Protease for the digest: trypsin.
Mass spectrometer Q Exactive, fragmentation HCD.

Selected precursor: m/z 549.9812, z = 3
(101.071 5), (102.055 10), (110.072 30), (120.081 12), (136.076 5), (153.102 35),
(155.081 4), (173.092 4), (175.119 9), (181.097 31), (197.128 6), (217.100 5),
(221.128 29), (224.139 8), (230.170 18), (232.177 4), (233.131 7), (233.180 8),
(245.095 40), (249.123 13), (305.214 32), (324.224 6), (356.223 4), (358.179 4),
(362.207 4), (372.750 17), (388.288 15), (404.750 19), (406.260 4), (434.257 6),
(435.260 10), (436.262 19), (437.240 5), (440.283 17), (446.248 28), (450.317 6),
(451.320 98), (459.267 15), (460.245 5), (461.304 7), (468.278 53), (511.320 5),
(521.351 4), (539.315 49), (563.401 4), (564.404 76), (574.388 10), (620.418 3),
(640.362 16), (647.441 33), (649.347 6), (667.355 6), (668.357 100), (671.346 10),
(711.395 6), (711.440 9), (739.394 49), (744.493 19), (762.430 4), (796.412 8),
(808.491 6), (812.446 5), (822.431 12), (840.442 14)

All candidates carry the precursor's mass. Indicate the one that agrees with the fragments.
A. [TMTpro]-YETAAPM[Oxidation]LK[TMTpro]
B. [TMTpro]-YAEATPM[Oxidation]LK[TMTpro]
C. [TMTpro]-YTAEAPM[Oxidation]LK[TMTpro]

Select B ([TMTpro]-YAEATPM[Oxidation]LK[TMTpro]). Totals of matched b and y ions: 8 for A, 11 for B and 9 for C.

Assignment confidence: 0.99
Peak labels:
451.320 → y1 +K[TMTpro]
564.404 → y2 +L
711.440 → y3 +M[Oxidation]
356.223 → y3(2+)
808.491 → y4 +P
404.750 → y4(2+)
468.278 → b1 +[TMTpro]-Y
539.315 → b2 +A
668.357 → b3 +E
739.394 → b4 +A
840.442 → b5 +T
647.441 → y3-CH4SO
324.224 → y3-CH4SO(2+)
744.493 → y4-CH4SO
372.750 → y4-CH4SO(2+)
822.431 → b5-H2O
440.283 → a1
511.320 → a2
640.362 → a3
711.395 → a4
812.446 → a5
155.081 → int(AT-H2O)
173.092 → int(AT)
217.100 → int(PM[Oxidation]-CO)
245.095 → int(PM[Oxidation])
358.179 → int(PM[Oxidation]L)
102.055 → imm(E)
136.076 → imm(Y)
305.214 → intact tag